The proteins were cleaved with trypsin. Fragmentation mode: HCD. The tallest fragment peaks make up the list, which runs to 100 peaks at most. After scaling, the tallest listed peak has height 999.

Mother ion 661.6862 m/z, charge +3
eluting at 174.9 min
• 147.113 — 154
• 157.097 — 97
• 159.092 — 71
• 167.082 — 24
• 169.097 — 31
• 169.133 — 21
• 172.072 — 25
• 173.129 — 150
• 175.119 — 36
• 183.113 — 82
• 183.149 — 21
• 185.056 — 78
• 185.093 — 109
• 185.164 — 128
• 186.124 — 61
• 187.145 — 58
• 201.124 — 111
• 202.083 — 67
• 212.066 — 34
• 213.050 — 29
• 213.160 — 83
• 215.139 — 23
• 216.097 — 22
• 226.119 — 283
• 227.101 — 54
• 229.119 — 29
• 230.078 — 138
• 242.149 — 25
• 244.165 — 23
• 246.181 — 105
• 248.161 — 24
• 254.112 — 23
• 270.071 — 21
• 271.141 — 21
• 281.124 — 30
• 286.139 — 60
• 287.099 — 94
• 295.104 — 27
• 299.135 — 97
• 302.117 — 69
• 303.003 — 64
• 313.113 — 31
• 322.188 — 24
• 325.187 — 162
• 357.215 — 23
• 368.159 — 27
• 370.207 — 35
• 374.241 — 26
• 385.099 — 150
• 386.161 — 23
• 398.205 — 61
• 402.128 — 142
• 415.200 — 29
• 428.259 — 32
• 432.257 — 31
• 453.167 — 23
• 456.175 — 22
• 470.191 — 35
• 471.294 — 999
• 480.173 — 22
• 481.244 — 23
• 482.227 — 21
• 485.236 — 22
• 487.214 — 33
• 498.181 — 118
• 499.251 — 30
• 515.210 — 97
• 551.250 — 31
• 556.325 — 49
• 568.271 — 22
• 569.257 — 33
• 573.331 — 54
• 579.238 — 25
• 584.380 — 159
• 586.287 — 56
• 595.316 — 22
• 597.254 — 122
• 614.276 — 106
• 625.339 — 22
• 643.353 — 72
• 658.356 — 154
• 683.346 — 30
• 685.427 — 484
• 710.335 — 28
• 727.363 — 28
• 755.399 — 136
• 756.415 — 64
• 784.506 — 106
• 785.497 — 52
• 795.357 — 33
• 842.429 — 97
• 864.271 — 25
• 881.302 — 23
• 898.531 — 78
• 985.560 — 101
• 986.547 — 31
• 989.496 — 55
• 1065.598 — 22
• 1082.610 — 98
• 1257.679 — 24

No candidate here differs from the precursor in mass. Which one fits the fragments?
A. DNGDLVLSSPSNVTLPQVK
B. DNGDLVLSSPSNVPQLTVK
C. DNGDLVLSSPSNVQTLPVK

Best fit: A
Tally of matched b and y ions: 16 for A, 13 for B and 13 for C.

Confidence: 0.99
Annotation: y1 (147.113); y2 (246.181); y3 (374.241); y4 (471.294); y5 (584.380); y6 (685.427); y7 (784.506); y8 (898.531); y9 (985.560); y10 (1082.610); b2 (230.078); b3 (287.099); b4 (402.128); b5 (515.210); b6 (614.276); b7 (727.363); y3-NH3 (357.215); y10-NH3 (1065.598); b2-H2O (212.066); b2-NH3 (213.050); b3-NH3 (270.071); b4-NH3 (385.099); b5-NH3 (498.181); b6-NH3 (597.254); b7-NH3 (710.335); a2 (202.083); a5 (487.214); a6 (586.287); internal-SP-CO (157.097); internal-SP-H2O (167.082); internal-NG (172.072); internal-LS-CO (173.129); internal-LS-H2O (183.113); internal-SP (185.093); internal-LV-CO (185.164); internal-TL-CO (187.145); internal-LS (201.124); internal-LV (213.160); internal-TL (215.139); internal-PQ (226.119); internal-DL (229.119); internal-PSN-H2O (281.124); internal-GDL (286.139); internal-PSN (299.135); internal-PQV (325.187); internal-PSNV (398.205); internal-PSNVT (499.251)